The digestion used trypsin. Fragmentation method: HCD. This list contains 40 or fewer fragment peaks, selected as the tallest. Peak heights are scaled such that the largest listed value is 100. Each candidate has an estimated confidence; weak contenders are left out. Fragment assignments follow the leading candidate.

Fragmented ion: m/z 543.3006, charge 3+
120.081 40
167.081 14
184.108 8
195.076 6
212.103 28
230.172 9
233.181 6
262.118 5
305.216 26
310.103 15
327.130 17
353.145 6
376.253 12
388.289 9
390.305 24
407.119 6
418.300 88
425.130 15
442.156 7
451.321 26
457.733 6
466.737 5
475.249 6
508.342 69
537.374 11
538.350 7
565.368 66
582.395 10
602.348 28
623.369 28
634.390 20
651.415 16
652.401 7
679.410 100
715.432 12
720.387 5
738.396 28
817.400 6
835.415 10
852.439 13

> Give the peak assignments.
b3 at 679.410, b1 at 418.300, y2 at 508.342, b2 at 565.368, Imm-F at 120.081, y3 at 623.369, y4 at 738.396, int. NP at 212.103, cleaved tag at 305.216, y1 at 451.321, a1 at 390.305, int. PND at 327.130, a3 at 651.415, y5 at 852.439, a2 at 537.374, y5-NH3 at 835.415, int. NP-CO at 184.108, int. PNDD at 442.156, y6(2+) at 475.249, y6-NH3(2+) at 466.737, y4-H2O at 720.387, int. FN at 262.118

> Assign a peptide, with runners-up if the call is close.
(+304.21)-LFNPNDDGK(+304.21) (0.99)

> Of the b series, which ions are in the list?
b1, b2 and b3.

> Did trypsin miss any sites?
No.

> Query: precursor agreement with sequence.
Calculated m/z: 543.3027; error: -3.9 ppm.

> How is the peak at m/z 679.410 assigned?
Assignment for m/z 679.410: b3, i.e. the first 3 residues (LFN), charge 1+.